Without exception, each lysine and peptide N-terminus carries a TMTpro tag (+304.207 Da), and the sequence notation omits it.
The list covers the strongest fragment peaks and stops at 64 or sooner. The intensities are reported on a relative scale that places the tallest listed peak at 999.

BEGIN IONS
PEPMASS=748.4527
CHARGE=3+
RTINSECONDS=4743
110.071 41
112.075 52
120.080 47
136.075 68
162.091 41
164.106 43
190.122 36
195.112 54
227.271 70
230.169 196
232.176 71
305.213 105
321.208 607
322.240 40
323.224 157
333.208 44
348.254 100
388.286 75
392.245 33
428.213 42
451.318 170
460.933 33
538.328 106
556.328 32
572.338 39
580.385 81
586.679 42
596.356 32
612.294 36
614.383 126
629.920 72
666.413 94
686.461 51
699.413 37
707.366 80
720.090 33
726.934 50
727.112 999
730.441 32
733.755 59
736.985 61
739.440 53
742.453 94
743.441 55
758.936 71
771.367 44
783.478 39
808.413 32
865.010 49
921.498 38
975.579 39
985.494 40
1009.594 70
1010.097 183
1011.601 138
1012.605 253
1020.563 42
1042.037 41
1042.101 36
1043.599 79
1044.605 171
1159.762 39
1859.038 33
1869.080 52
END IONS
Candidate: GM(ox)FDTLVKIYK - probable, 90%
Modifications: oxidation on M2
Formula: C86[13C]21H174N16[15N]6O26S
Bonds covered: 7 of 10
Protein match: Solute carrier family 25 member 32 (SLC25A32, Q9H2D1)
Taxon: Homo sapiens
Observed mass: 2242.336 Da
Residues the ladder does not order: G1-D4
Matched peaks:
451.318,y1
614.383,y2
1159.762,y4
580.385,y4 2+
629.920,y5 2+
686.461,y6 2+
736.985,y7 2+
771.367,b4
985.494,b6
758.936,b8 2+
707.366,b4-CH4SO
808.413,b5-CH4SO
921.498,b6-CH4SO
1020.563,b7-CH4SO
727.112,parent-CH4SO 3+
120.080,immonium F
136.075,immonium Y
305.213,tag ion

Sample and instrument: In terms of species, the sample is from Homo sapiens. Conditions of this sample: strain: SK-MEL-28; material: melanoma cells. Proteins were digested with trypsin. Spectra from Orbitrap Exploris 480, fragmentation method HCD.